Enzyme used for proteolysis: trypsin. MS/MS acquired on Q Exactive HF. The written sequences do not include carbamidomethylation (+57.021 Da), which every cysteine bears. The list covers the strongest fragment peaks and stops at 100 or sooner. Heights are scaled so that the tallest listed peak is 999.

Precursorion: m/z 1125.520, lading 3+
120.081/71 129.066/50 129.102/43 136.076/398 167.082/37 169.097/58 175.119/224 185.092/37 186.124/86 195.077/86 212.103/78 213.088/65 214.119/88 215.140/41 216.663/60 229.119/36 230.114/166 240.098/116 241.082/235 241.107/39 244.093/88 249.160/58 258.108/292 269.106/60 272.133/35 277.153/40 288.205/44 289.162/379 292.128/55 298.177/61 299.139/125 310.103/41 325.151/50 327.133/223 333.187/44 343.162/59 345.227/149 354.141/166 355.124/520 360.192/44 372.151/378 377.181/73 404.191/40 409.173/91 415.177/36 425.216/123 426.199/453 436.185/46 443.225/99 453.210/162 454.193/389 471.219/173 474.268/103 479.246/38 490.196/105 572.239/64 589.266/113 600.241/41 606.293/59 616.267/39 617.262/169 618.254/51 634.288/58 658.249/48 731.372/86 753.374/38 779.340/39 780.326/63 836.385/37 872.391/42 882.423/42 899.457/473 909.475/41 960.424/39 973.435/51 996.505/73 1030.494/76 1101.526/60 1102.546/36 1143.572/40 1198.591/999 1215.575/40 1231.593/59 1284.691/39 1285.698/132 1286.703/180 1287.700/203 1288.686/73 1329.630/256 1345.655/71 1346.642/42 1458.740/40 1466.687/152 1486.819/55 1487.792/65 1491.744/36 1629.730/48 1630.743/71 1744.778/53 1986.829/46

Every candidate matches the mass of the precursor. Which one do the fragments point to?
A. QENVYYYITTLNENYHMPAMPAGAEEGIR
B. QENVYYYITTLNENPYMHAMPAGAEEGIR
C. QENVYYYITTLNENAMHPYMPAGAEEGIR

QENVYYYITTLNENYHMPAMPAGAEEGIR (A).

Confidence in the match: very strong, 99%
Matched peaks:
1198.59	y12
355.12	b3-NH3
899.46	y9
426.20	internal VYY
136.08	immonium Y
454.19	b4-NH3
372.15	b3
258.11	b2
1329.63	y13
241.08	b2-NH3
175.12	y1
327.13	internal YY
471.22	b4
617.26	b5-NH3
230.11	a2
354.14	b3-H2O
453.21	b4-H2O
1466.69	y14
345.23	y3
299.14	internal YY-CO
240.10	b2-H2O
589.27	internal VYYY
490.20	internal YYY
474.27	y4
443.23	a4
244.09	internal EN
214.12	internal NV
731.37	y7
186.12	internal NV-CO
1030.49	y10
377.18	internal NVY
1630.74	y15 iso1
780.33	b6-NH3
269.11	internal HM
1101.53	y11
343.16	internal ENV
606.29	a5
169.10	internal PA
249.16	internal YI-CO
634.29	b5
325.15	internal ENV-H2O
129.07	internal AG
1629.73	y15
288.21	y2
872.39	y16^2+
882.42	y9-NH3
215.14	internal IT
277.15	internal YI
616.27	b5-H2O
779.34	b6-H2O
960.42	b7